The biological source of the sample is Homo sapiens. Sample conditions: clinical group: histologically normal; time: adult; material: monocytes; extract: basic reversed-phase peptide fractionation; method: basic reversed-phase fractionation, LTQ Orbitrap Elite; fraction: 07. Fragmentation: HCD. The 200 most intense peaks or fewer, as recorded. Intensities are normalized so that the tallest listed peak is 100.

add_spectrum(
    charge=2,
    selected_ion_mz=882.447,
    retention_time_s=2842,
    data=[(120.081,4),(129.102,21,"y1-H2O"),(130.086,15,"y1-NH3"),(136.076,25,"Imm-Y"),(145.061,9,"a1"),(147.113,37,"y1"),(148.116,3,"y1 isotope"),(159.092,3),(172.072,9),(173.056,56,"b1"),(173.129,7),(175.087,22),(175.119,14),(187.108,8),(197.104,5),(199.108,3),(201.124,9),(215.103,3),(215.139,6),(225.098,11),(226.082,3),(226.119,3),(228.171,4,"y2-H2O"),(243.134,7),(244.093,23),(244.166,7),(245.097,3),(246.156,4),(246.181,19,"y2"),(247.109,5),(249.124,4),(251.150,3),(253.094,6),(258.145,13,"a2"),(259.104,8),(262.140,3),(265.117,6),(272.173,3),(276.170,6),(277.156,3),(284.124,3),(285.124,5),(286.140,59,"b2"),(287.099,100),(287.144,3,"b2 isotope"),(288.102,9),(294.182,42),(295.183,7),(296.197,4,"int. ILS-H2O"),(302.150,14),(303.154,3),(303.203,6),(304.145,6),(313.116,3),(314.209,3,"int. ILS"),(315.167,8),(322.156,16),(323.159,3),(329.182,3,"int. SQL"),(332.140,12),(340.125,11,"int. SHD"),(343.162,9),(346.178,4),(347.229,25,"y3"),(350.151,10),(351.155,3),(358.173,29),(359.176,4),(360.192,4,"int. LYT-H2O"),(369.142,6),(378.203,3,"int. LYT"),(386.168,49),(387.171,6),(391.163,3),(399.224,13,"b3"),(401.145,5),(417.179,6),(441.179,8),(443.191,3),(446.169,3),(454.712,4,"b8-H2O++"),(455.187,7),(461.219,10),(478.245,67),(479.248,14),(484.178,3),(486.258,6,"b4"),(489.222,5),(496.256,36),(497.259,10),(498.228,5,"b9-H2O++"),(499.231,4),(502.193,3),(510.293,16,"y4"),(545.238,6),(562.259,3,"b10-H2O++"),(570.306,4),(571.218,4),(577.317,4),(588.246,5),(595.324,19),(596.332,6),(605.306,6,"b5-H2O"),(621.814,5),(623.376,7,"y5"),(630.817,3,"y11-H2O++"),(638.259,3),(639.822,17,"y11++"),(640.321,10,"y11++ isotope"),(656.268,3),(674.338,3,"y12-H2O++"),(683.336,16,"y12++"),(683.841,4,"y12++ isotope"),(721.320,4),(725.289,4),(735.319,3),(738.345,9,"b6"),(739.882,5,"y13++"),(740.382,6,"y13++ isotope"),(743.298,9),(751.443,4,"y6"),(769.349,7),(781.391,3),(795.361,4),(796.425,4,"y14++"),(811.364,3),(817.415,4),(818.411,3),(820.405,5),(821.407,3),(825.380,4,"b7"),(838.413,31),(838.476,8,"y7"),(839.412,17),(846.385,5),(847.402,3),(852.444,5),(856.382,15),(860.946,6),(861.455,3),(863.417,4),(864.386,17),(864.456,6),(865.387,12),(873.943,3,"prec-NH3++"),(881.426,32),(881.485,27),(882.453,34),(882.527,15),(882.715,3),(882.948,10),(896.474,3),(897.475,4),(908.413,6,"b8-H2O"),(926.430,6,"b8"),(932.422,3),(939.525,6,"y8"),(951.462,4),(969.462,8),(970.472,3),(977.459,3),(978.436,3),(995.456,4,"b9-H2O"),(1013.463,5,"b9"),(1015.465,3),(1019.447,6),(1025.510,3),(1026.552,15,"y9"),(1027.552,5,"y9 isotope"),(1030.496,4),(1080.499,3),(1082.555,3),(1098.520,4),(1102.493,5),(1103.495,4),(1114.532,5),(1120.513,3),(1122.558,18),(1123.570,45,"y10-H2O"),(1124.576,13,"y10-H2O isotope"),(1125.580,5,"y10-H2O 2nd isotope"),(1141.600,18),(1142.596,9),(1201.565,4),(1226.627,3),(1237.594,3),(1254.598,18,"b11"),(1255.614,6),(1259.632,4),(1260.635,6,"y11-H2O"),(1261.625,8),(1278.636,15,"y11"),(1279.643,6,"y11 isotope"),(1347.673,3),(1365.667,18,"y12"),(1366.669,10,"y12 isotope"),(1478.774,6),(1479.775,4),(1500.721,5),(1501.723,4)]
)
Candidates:
#1 (carb)-EILSHDSTSQLYTVK (confidence 99%)
PTMs: carbamylation on the N-terminus
Formula: C76H122N20O28
Theoretical neutral mass: 1762.8737 Da
Protein match: Delta(14)-sterol reductase LBR (LBR, Q14739)
Protein positions: 26-40
Protein's organism: Homo sapiens
Neutral mass: 1762.879 Da
Order not fixed by the main ion series: H5-D6